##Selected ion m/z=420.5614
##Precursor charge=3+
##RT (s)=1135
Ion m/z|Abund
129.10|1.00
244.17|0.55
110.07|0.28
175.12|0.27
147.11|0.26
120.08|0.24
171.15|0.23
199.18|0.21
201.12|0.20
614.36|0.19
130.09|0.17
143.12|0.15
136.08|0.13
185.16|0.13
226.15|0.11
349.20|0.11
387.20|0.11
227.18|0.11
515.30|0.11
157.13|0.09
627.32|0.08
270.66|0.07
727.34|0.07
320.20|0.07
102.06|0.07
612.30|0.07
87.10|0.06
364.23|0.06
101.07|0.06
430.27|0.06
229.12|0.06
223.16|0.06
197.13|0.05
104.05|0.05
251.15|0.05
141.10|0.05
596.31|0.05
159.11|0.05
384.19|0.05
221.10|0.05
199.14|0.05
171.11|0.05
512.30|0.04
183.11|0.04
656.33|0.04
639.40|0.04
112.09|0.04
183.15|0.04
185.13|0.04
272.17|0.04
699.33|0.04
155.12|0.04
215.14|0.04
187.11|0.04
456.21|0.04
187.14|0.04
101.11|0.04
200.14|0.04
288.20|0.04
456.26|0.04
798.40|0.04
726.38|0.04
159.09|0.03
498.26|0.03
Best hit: ERTKVEEVNR
Certainty: about even, 60%
Peak assignments: 175.12 [y_1] | 387.20 [b_3] | 515.30 [b_4] | 614.36 [b_5] | 498.26 [b_4-NH3] | 726.38 [b_6-NH3] | 102.06 [a_1] | 101.11 [immonium K] | 112.09 [immonium R-NH3]

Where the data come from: Organism(s): Homo sapiens. Cells lysed in urea/thiourea/CHAPS buffer, proteins stacked in acrylamide gel, in-gel trypsin digestion; label-free LC-MS on Ultimate 3000 RSLC with 2 h gradient and Q Exactive Plus, data-dependent top10; MaxQuant LFQ. Recorded for this sample: strain: SW1710; material: cultured cells; genotype: empty vector control; health: urothelial carcinoma; medium: DMEM GlutaMAX with 10% fetal calf serum. Enzyme: trypsin. The experiment used HCD for fragmentation.